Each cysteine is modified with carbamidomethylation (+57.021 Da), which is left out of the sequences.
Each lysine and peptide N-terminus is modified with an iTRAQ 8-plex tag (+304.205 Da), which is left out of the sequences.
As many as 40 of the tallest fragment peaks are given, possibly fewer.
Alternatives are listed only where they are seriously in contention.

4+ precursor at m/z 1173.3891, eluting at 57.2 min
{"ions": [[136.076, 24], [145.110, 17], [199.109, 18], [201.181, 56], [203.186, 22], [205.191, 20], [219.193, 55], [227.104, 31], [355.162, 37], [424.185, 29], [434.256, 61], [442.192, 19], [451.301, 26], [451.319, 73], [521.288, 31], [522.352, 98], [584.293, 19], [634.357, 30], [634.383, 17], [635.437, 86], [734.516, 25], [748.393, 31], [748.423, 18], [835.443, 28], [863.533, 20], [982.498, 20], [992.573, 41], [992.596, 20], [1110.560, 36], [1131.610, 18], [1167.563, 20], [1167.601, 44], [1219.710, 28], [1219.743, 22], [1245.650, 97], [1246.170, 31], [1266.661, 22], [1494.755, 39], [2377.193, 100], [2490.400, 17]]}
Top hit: ESINSFQGVLDGKYDDLPEQSFYMVGGIEEVIAK
Estimated probability: 99%
Mods: only the fixed ones
Error: +20.9 ppm
Share of listed intensity explained: 69%
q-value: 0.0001
Neutral mass: 4689.527 Da
Residues whose order the peaks leave open: L10-D11, G12-D15, P18-V25, G26-I28
Annotation: Y immonium (136.076), int PE-CO (199.109), int PE (227.104), int PEQ (355.162), b1 (434.256), int PEQS (442.192), y1 (451.319), b2 (521.288), y2 (522.352), b3 (634.383), y3 (635.437), y4 (734.516), b4 (748.423), b5 (835.443), b6 (982.498), y6 (992.596), b7 (1110.560), b15^2 (1131.610), b8 (1167.601), y9 (1219.710), b17^2 (1245.650), b9 (1266.661), b11 (1494.755), b16 (2377.193)

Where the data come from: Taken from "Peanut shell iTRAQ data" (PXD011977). Sample: Arachis hypogaea. Sample details: run type: fraction series; material: shell; extract: high-pH reversed-phase peptide fraction; itraq channels: mixed treatment conditions. Proteins were digested with trypsin. Recorded on TripleTOF 5600.